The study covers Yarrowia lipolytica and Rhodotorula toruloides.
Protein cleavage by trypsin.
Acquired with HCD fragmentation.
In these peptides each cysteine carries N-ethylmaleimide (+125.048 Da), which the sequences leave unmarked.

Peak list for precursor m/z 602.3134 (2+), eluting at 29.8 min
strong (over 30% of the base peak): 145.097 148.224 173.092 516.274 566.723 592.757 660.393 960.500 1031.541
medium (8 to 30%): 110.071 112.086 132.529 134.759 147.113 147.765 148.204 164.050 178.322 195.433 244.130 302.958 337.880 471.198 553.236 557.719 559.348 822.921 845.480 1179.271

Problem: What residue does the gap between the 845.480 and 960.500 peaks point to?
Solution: With a residue mass of 115.027, aspartate (D) matches the gap of 115.020.

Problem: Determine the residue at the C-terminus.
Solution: Lysine (K).

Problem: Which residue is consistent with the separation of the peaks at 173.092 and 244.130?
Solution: Subtraction gives 71.038, which matches the residue mass of alanine (A) (71.037).

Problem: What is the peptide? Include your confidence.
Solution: TAADGQTAVEIK 0.99

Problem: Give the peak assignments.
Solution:
mz,ion
1031.541,y10
960.500,y9
173.092,b2
145.097,a2
516.274,y10²⁺
660.393,y6
244.130,b3
845.480,y8
559.348,y5
147.113,y1

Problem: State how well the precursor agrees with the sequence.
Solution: Computed m/z 602.3144, giving -1.7 ppm error.

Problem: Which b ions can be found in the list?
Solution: b2 and b3.

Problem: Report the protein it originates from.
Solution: Iron-sulfur cluster biogenesis chaperone, mitochondrial (RHTO0S_10e00210g, A0A061B5K6, Rhodotorula toruloides), residues 454 to 465; number of other genes with the same peptide: 2.